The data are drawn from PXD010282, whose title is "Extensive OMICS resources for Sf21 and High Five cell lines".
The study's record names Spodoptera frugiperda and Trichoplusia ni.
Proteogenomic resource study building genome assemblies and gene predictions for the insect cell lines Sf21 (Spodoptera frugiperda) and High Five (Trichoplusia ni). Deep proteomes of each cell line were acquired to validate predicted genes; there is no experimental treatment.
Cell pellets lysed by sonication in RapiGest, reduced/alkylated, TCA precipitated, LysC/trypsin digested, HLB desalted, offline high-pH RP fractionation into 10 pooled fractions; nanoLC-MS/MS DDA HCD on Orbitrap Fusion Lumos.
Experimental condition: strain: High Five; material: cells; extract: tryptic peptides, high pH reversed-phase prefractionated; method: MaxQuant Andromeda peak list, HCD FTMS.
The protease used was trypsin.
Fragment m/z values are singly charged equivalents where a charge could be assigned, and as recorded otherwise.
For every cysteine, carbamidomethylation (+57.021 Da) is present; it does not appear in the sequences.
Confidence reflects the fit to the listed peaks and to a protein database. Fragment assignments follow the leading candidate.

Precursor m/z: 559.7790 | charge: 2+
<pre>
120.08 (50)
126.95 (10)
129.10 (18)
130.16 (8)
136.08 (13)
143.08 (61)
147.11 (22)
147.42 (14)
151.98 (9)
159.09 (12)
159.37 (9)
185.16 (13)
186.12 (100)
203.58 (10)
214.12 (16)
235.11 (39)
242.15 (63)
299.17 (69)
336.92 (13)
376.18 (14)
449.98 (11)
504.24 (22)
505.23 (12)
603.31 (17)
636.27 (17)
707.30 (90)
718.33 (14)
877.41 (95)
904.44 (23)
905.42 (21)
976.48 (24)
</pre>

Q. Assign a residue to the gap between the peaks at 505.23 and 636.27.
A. It works out to 131.04, which fits methionine (M) (residue mass 131.04).

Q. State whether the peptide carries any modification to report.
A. Yes, the following: carbamylation on the N-terminus.

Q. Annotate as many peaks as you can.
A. 877.41 y8 | 707.30 y6 | 299.17 b3 | 242.15 b2 | 143.08 b1 | 976.48 y9 | 147.11 y1 | 129.10 y1-H2O | 636.27 y5 | 376.18 y3 | 505.23 y4

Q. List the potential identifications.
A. (carb)-VVGIAMENDK, 0.85; something unlisted, 0.15

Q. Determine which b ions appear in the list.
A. b1, b2 and b3.

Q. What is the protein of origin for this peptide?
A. Spectrin beta chain, non-erythrocytic 2 (LOC118267743, A0A9R0DMT1, Spodoptera frugiperda), residues 289 to 298 (shared; other genes: 2).

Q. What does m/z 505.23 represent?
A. That peak, m/z 505.23, is y4: the last 4 residues (ENDK), charge 1+.

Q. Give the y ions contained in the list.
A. y1, y3, y4, y5, y6, y8 and y9.